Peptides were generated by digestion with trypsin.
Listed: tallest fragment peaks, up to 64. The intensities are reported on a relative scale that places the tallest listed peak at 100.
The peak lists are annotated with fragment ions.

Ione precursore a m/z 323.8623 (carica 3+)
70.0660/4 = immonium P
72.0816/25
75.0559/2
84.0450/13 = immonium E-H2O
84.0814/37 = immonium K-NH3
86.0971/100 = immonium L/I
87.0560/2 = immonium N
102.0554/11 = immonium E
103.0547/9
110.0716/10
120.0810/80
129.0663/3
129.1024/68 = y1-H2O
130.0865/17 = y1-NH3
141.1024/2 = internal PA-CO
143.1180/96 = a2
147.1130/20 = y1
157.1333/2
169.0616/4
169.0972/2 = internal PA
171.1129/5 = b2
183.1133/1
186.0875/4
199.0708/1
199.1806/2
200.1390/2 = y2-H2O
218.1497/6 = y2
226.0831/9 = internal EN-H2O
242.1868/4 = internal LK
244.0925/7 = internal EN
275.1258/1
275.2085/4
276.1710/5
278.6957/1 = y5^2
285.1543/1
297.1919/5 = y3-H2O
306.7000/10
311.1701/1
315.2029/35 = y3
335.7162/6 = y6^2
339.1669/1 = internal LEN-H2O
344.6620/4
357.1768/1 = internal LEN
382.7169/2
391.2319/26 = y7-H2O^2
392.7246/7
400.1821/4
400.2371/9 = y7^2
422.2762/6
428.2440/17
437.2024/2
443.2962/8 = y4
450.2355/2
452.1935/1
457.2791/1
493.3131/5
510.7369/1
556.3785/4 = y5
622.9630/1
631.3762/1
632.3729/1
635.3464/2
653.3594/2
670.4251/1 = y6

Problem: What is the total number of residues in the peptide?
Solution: Length: 9 residues.

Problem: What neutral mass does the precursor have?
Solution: With 1.00728 as the proton mass, (m/z − 1.00728) × 3 = 968.565 Da.

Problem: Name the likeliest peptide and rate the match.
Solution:
* GLENLKPAK, 99%

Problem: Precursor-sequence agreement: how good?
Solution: -0.4 ppm, based on a calculated m/z of 323.8624.

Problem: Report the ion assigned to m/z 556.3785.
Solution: You are looking at y5 at m/z 556.3785, which corresponds to the last 5 residues (LKPAK), charge 1+.

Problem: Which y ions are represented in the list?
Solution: y1, y2, y3, y4, y5, y6 and y7.

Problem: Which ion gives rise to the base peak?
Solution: m/z 86.0971 is identified as immonium L/I, representing the immonium ion of leucine or isoleucine.